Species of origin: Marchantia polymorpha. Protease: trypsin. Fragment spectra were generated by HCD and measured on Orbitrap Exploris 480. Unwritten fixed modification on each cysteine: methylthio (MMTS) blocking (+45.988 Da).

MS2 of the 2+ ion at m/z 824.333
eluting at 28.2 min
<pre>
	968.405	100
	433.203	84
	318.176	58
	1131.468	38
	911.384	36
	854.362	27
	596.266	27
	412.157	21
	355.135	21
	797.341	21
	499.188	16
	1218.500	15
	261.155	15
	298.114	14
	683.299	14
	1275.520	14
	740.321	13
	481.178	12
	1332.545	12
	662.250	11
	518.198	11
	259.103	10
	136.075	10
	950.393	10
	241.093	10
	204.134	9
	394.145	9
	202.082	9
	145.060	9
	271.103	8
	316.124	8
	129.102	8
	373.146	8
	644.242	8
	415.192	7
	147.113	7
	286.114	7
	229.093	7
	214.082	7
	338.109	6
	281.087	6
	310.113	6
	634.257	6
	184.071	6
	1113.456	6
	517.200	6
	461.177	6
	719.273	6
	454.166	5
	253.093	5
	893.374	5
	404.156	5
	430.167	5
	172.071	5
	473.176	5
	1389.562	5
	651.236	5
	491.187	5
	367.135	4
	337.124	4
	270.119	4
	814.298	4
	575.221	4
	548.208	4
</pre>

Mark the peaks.
y1-H2O at 129.102 | immonium Y at 136.075 | b2 at 145.060 | y1 at 147.113 | internal GGG at 172.071 | b3-H2O at 184.071 | b3 at 202.082 | y2 at 204.134 | internal GGGG at 229.093 | b4-H2O at 241.093 | b4 at 259.103 | y3 at 261.155 | b5-H2O at 298.114 | b5 at 316.124 | y4 at 318.176 | b6-H2O at 355.135 | b6 at 373.146 | b7-H2O at 412.157 | b7 at 430.167 | y5 at 433.203 | b8-H2O at 499.188 | b8 at 517.200 | y6 at 596.266 | b9-H2O at 662.250 | y7 at 683.299 | b10-H2O at 719.273 | y8 at 740.321 | y9 at 797.341 | y10 at 854.362 | y11-H2O at 893.374 | y11 at 911.384 | y12-H2O at 950.393 | y12 at 968.405 | y13-H2O at 1113.456 | y13 at 1131.468 | y14 at 1218.500 | y15 at 1275.520 | y16 at 1332.545 | y17 at 1389.562

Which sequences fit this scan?
SGGGGGGSYGGGGGSYN[+0.9840]GGGK
ID confidence: 99%

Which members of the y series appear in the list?
y1, y2, y3, y4, y5, y6, y7, y8, y9, y10, y11, y12, y13, y14, y15, y16 and y17.